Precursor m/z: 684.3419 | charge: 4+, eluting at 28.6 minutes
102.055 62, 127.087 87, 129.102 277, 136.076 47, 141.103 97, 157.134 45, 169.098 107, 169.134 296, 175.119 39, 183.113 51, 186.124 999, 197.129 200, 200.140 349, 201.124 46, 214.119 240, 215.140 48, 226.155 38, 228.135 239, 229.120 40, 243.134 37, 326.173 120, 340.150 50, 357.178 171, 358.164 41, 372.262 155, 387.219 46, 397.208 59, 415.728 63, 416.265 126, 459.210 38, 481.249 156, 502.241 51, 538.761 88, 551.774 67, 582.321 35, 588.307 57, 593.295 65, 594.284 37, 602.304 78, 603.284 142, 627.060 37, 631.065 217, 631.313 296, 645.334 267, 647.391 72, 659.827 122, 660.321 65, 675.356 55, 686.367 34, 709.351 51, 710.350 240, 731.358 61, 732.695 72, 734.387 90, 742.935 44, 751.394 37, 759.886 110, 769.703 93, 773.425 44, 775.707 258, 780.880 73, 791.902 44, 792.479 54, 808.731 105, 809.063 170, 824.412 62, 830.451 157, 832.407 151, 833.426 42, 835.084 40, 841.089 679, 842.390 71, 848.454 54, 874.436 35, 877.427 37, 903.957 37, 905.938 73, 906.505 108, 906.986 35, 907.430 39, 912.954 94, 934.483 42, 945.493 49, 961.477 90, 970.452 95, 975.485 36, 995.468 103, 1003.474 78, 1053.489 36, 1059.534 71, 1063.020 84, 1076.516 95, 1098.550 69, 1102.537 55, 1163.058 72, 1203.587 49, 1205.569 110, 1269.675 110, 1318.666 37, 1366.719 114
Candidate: NVPVEAGKEYEVTIEDMGKGGDGIAR
Assignment confidence: 99%
Calculated monoisotopic mass: 2733.3280 Da | Intensity explained: 62% | Cleavages seen: 21 of 25 | Protein: TRAM domain-containing protein (MMP0076, Q6M142) | Protein positions: 10-35 | Protein's organism: Methanococcus maripaludis | Stretches of unproven order: N1-V2, G7-K8, G23-A25
Ion assignments:
y1 175.12
y4 416.27
y6 588.31
y7 645.33
y8 773.43
y8++ 387.22
y9 830.45
y9++ 415.73
y10++ 481.25
y11 1076.52
y11++ 538.76
y12 1205.57
y12++ 603.28
y13++ 659.83
y14++ 710.35
y15++ 759.89
y16++ 824.41
y17++ 905.94
y18++ 970.45
y20++ 1063.02
y21++ 1098.55
y21+++ 732.70
y22++ 1163.06
y22+++ 775.71
y23+++ 808.73
y24+++ 841.09
y24++++ 631.07
b2 214.12
b21++ 1102.54
y12-H2O++ 594.28
y23-H2O++ 1203.59
b6-NH3 593.30
a2 186.12
internal-VP-CO 169.13
internal-VT-H2O 183.11
internal-VP 197.13
internal-VT 201.12
internal-TI 215.14
internal-VE 229.12
internal-IE 243.13
internal-PVE 326.17
internal-IED-H2O 340.15
internal-IED 358.16
internal-PVEA 397.21
internal-TIED 459.21
Imm-E 102.06
Imm-Y 136.08
y24++++ 13C 631.31
y23+++ 13C 809.06
Probable second peptide in the scan: NLEIDTPPLNITDEDPKK, 3+, precursor 684.69. Ions: b2 228.14, b3 357.18, y3 372.26, y6 731.36, y7 832.41, y8 945.49, y9 1059.53, y11 1269.68, y12 1366.72

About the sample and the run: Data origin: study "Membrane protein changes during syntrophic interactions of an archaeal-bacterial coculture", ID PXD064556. Species listed for the study: Nitratidesulfovibrio vulgaris str. Hildenborough and Methanococcus maripaludis S2. Conditions of this sample: treatment: monoculture; material: whole cells; medium: CCMA medium, anaerobic, 37 °C; time: stationary phase. Proteolytic enzyme: trypsin. Run on Orbitrap Exploris 480, fragmented with HCD.